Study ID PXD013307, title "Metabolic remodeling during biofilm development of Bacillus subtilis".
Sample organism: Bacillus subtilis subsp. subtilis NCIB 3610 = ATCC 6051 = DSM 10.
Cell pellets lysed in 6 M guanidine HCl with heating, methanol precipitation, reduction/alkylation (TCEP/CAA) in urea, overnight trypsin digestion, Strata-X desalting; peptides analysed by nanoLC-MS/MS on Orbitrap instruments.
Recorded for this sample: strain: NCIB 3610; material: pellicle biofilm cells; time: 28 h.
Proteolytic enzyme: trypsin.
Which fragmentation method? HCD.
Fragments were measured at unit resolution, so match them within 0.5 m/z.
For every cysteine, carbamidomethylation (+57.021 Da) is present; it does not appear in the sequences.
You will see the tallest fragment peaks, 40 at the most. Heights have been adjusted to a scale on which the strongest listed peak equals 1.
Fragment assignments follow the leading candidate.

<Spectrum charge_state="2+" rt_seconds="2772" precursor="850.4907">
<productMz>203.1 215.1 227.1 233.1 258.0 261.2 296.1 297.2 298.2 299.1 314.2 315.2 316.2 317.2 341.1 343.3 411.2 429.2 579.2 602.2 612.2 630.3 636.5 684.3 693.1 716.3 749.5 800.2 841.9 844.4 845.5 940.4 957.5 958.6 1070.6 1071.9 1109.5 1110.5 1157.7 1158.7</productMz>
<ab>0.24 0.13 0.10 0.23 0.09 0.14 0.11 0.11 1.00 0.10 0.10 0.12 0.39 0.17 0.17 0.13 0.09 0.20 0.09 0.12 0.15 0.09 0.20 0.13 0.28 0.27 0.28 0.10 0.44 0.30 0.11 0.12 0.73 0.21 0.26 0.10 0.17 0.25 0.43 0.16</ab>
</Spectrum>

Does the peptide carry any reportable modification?
None to report.

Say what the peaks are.
317.2: y3 +GLK, 716.3: y6 +NRE, 844.4: y7 +Q, 957.5: y8 +L, 1070.6: y9 +I, 1157.7: y10 +S, 636.5: y11 2+ +N, 693.1: y12 2+ +L, 749.5: y13 2+ +L, 800.2: y14 2+ +T, 203.1: b2 +TT, 316.2: b3 +L, 630.3: b6 +LNS, 298.2: b3-H2O, 411.2: b4-H2O, 429.2: b4 or y4-NH3, 602.2: y5 or a6, 841.9: parent-H2O 2+, 845.5: y7 isotope, 958.6: y8 isotope, 1158.7: y10 isotope

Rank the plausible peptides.
TTLLNSILQNREGLK, 99%

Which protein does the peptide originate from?
Zinc chaperone YciC (yciC, P94400), residues 18 to 32.

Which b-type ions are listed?
b2, b3 and b6.

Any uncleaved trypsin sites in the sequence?
1: after R11.

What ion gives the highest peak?
The peak at m/z 298.2 is assigned to b3-H2O, which represents the first 3 residues (TTL), charge 1+ after loss of water.